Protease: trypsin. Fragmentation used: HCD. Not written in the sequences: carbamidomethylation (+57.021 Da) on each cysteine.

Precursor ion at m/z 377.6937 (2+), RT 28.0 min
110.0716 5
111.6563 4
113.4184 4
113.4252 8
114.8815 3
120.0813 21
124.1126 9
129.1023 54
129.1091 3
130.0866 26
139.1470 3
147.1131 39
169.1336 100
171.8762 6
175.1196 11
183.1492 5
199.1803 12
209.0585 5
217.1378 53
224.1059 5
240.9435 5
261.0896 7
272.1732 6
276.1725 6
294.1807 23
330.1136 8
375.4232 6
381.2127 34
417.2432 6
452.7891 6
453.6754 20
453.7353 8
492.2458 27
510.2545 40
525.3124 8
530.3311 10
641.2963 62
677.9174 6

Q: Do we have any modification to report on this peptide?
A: No reportable modification.

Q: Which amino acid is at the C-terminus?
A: Lysine, i.e. K.

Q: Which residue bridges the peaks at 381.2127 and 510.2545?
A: Here the gap is 129.0418, a match for glutamate (E) with its residue mass of 129.0426.

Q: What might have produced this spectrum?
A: IMESFK (0.99)

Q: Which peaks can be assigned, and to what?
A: 147.1131 = y1 | 294.1807 = y2 | 381.2127 = y3 | 510.2545 = y4 | 641.2963 = y5 | 129.1023 = y1-H2O | 130.0866 = y1-NH3 | 276.1725 = y2-H2O | 492.2458 = y4-H2O | 217.1378 = a2 | 261.0896 = internal ME | 120.0813 = immonium F

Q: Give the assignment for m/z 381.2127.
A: The annotation at m/z 381.2127 is y3, which stands for the last 3 residues (SFK), charge 1+.